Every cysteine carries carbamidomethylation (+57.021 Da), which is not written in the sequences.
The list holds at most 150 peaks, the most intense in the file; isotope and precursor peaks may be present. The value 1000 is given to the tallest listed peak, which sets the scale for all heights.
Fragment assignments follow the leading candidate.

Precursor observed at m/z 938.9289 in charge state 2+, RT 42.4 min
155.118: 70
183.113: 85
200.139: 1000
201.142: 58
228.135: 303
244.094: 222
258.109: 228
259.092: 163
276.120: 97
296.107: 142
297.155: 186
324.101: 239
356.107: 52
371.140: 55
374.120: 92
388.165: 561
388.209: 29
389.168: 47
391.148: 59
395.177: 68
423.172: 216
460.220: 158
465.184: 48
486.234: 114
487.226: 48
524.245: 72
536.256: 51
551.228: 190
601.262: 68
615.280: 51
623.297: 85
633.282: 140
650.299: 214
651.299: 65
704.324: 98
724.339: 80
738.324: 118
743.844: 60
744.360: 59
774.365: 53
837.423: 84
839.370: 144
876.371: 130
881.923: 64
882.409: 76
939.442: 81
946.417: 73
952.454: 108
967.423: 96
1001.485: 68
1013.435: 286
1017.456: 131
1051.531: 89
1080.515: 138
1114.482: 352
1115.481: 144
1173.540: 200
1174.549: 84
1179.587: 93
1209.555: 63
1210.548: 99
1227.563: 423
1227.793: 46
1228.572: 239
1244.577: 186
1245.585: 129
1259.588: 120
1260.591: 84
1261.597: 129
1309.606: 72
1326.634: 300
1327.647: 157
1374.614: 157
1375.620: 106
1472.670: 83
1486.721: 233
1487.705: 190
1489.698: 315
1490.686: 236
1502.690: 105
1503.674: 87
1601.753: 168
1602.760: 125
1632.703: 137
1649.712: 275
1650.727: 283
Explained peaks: 276.120: y2 | 391.148: y3 | 633.282: y4 | 704.324: y5 | 876.371: y7 | 1013.435: y8 | 1114.482: y9 | 1227.563: y10 | 1326.634: y11 | 1489.698: y12 | 1649.712: y13 | 228.135: b2 | 388.165: b3 | 551.228: b4 | 650.299: b5 | 1001.485: b8 | 1173.540: b10 | 1244.577: b11 | 1486.721: b12 | 1601.753: b13 | 258.109: y2-H2O | 259.092: y2-NH3 | 374.120: y3-NH3 | 615.280: y4-H2O | 1209.555: y10-H2O | 1210.548: y10-NH3 | 1309.606: y11-NH3 | 1472.670: y12-NH3 | 1632.703: y13-NH3 | 371.140: b3-NH3 | 200.139: a2 | 244.094: int DQ | 296.107: int CY-CO | 324.101: int CY | 423.172: int CYV | 486.234: int K[+114.0429]DQ | 536.256: int ICYV | 201.142: a2 iso1 | 389.168: b3 iso1 | 651.299: b5 iso1 | 1115.481: y9 iso1 | 1174.549: b10 iso1 | 1228.572: y10 iso1 | 1245.585: b11 iso1 | 1327.647: y11 iso1 | 1602.760: b13 iso1 | 1650.727: y13 iso1
Ranked matches:
1. NICYVITHGDAK[+114.0429]DQE, 99%
PTMs: a diglycine remnant of ubiquitin on K12; Molecular formula: C78H121N23O29S; Explained intensity: 70%; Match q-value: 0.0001; Order taken from the database: N1-I2, G9-D10, Q14-E15

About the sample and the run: The sample originates from Mus musculus. Tibialis anterior muscles pooled per group (3-6 mice), proteins extracted and trypsin digested, diGly (K-ε-GG) peptides enriched with the PTMScan Ubiquitin Remnant Motif kit, LC-MS/MS on Orbitrap Fusion Lumos. Sample conditions: material: tibialis anterior muscle (pooled); extract: diGly (K-ε-GG) ubiquitin remnant peptide enrichment. Peptides were produced with trypsin as the protease. Instrument used: Orbitrap Fusion Lumos. Fragmentation used: HCD.